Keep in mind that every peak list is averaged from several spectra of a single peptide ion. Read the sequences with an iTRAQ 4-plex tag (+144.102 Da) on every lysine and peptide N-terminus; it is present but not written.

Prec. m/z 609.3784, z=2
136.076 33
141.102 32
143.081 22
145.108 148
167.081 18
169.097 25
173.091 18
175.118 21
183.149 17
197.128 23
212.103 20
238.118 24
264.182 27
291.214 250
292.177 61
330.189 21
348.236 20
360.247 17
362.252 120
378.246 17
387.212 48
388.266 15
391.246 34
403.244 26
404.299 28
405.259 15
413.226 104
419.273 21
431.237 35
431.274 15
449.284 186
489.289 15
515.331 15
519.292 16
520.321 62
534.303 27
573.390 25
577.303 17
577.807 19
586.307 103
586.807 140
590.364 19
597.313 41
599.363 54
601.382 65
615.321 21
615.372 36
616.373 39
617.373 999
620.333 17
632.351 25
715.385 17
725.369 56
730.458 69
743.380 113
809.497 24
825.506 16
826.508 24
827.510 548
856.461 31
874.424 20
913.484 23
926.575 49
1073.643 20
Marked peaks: int(PA-CO) = 141.102; cleaved tag = 145.108; int(PA) = 169.097; int(VP) = 197.128; a1 = 264.182; y1 = 291.214; b1 = 292.177; y2 = 362.252; b2 = 391.246; y3-H2O = 431.274; y3 = 449.284; y4 = 520.321; a4 = 573.390; y5-H2O = 599.363; b4 = 601.382; y5 = 617.373; y6 = 730.458; y7-H2O = 809.497; y7 = 827.510; y8 = 926.575
Sequences that fit: {"FVPLPASAK": 0.99}
PTMs: only the fixed ones; Molecular formula: C53[13C]6H96N12[15N]2O13; Bonds covered: 8 of 8; Stretches of unproven order: none

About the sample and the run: Sample: Plasmodium falciparum. Method used for fragmentation: HCD.